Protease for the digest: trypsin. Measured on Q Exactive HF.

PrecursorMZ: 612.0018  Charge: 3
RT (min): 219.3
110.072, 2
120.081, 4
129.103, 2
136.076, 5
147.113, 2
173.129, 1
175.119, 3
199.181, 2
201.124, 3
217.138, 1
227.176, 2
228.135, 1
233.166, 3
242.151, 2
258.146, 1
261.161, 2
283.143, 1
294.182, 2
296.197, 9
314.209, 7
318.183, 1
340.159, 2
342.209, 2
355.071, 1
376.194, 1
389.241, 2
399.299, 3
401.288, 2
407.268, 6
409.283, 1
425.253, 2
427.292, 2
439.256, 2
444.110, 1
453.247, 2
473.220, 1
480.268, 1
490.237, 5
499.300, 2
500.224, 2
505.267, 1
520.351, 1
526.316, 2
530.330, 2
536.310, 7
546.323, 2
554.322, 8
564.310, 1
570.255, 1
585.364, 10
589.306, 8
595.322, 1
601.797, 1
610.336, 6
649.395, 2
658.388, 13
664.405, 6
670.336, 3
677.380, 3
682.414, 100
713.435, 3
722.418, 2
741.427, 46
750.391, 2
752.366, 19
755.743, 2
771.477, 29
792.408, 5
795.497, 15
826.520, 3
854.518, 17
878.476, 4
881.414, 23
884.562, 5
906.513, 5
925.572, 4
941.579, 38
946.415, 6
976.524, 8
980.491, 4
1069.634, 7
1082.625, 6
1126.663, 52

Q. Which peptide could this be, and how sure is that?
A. RQTLLEIVEYVNNSR
Estimated confidence: almost certain, 99%

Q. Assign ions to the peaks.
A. y1 175.119, y3 376.194, y4 490.237, y5 589.306, y6 752.366, y7 881.414, y8 980.491, b4 499.300, b6 741.427, b7 854.518, b9 1082.625, a6 713.435, a7 826.520, IVEY internal 505.267, Imm-Y 136.076

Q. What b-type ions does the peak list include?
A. b4, b6, b7 and b9.

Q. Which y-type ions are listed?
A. y1, y3, y4, y5, y6, y7 and y8.

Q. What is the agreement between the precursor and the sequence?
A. +5.0 ppm, based on a calculated m/z of 611.9988.